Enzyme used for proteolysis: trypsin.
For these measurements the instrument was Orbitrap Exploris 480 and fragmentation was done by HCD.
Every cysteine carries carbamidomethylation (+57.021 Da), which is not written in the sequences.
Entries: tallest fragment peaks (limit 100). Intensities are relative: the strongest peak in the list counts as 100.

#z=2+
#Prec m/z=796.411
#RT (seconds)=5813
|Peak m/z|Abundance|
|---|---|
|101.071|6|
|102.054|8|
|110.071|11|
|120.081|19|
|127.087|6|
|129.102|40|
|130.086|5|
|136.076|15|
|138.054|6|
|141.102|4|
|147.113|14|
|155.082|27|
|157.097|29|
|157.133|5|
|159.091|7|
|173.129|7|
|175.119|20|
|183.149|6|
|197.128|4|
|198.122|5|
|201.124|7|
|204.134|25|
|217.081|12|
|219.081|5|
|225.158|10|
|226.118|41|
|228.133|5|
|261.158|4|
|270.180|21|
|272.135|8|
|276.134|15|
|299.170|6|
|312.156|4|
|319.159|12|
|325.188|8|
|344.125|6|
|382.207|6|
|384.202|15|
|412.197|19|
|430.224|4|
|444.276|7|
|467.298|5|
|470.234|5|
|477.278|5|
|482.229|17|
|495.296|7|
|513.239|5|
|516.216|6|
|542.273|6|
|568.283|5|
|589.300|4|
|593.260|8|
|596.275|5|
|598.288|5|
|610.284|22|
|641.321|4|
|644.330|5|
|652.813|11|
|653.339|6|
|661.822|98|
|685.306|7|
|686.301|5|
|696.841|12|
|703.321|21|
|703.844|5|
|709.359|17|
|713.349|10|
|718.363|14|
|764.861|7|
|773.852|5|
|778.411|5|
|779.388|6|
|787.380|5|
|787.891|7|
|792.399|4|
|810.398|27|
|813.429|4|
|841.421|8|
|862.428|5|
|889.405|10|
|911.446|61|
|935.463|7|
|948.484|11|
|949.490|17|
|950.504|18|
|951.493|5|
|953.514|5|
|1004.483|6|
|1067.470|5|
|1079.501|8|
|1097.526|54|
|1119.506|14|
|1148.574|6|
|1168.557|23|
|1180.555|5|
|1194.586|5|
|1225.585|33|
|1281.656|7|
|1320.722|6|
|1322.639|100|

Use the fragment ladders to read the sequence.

Since the precursor at m/z 796.411 has charge 2+, its neutral mass is 1590.807 Da.

With water plus a proton (19.018) as the starting point, the y ladder from the C-terminus reads:
y1 147.113: +128.095 = K
y2 204.134: +57.021 = G
y3 319.159: +115.025 = D
y4 482.229: +163.070 = Y
y5 610.284: +128.055 = Q
y6 709.359: +99.075 = V
y7 810.398: +101.039 = T
y8 911.446: +101.048 = T
y9 1097.526: +186.080 = W
y10 1168.557: +71.031 = A
y11 1225.585: +57.028 = G
y12 1322.639: +97.054 = P
Interval from the last y ion to the full peptide (MH+): 269.18 = perhaps L/I + R (order unknown)

b ions, from the N-terminus, starting at a proton (1.007):
b 157.097: +156.090 = perhaps R, or G + V (order unknown)
b 270.180: +113.083 = L/I
b 495.296: +225.116 = perhaps P + Q (order unknown)

From these steps alone: [156.090 Da]LPGAWTTVQYDGK. L is written for L/I.

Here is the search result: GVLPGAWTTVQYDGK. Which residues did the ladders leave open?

Gap 156.090 -> GV (156.090)
Total: 1590.804 Da calculated, 1590.807 Da from the precursor.

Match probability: 0.99
Peaks accounted for:
mz,ion
101.071,immonium Q
127.087,internal PG-28
129.102,a2
130.086,y1-17
136.076,immonium Y
147.113,y1
155.082,internal PG
157.097,b2
159.091,immonium W
173.129,internal TV-28
201.124,internal TV
204.134,y2
226.118,internal PGA
228.133,internal VQ
270.180,b3
319.159,y3
412.197,internal PGAW
467.298,a6
477.278,b6-18
482.229,y4
495.296,b6
593.260,y5-17
610.284,y5
652.813,y12-18^2
661.822,y12^2
709.359,y6
718.363,y13^2
787.891,parent-17^2
792.399,y7-18
810.398,y7
911.446,y8
1079.501,y9-18
1097.526,y9
1168.557,y10
1225.585,y11
1322.639,y12